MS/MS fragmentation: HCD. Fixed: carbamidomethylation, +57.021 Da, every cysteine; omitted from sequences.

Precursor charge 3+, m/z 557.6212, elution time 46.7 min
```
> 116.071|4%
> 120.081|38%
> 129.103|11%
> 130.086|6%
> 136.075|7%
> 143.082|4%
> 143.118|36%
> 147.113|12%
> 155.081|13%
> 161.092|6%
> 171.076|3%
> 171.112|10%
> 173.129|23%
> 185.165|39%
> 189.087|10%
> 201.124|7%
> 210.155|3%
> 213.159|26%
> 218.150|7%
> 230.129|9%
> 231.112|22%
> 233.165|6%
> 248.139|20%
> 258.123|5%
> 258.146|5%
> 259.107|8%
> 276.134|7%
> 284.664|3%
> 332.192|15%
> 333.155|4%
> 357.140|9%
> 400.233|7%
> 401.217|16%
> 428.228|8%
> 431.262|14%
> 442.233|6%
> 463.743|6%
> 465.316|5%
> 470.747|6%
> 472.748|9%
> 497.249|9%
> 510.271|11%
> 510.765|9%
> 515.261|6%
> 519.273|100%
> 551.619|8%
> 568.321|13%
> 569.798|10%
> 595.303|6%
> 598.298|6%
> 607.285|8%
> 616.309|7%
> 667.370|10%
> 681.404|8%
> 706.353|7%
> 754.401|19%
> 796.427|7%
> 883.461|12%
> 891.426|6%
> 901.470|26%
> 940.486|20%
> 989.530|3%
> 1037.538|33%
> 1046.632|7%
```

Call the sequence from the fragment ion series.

The precursor has m/z 557.6212 and charge 3+, which gives a neutral mass of 1669.842 Da.

In the y series, reading runs from the C-terminus and begins at water plus a proton (19.018):
y1 147.113: +128.095 = K
y2 218.150: +71.037 = A
y3 332.192: +114.042 = N
y4 431.262: +99.070 = V
y5 568.321: +137.059 = H
y6 681.404: +113.083 = L/I
y7 796.427: +115.023 = D
y8 883.461: +87.034 = S
y9 940.486: +57.025 = G
y10 1037.538: +97.052 = P
The whole peptide (MH+) lies 633.31 above the last y ion, matching a gap that this step does not resolve

We read the b series from the N-terminus, starting from a proton (1.007):
b2 276.134: +275.127 = perhaps F + Q, or K + M(+15.99) (order unknown)
b3 333.155: +57.021 = G

Between the cleavages of b 333.155 and y 1037.538, by the precursor mass: 301.16 = a gap that this step does not resolve

So far the sequence reads (275.127 Da)G(301.16 Da)PGSDLHVNAK, with masses in place of the unread parts. Leu and Ile weigh the same, so both are written L.

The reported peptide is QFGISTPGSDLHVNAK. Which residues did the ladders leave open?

Gap 275.127 -> QF (275.127)
Gap 301.16 -> IST (301.164)
The whole peptide comes to 1669.842 Da, against 1669.842 measured.

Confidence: confident
Peak identities: {"immonium F": 120.081, "y1-H2O": 129.103, "y1-NH3": 130.086, "internal-GI-CO": 143.118, "y1": 147.113, "internal-PG": 155.081, "internal-ST-CO": 161.092, "internal-ST-H2O": 171.076, "internal-GI": 171.112, "internal-ST": 189.087, "y2-NH3": 201.124, "y2": 218.150, "a2": 248.139, "b2-H2O": 258.123, "internal-GIS": 258.146, "b2-NH3": 259.107, "b2": 276.134, "y5++": 284.664, "y3": 332.192, "b3": 333.155, "internal-PGSD": 357.140, "b4-H2O": 428.228, "y4": 431.262, "y8++": 442.233, "y9++": 470.747, "y10-H2O++": 510.271, "y10-NH3++": 510.765, "b5-H2O": 515.261, "y10++": 519.273, "parent-H2O+++": 551.619, "y5": 568.321, "y11++": 569.798, "internal-PGSDLH": 607.285, "b6-H2O": 616.309, "y6": 681.404, "y7": 796.427, "y8": 883.461, "y9": 940.486, "y10": 1037.538}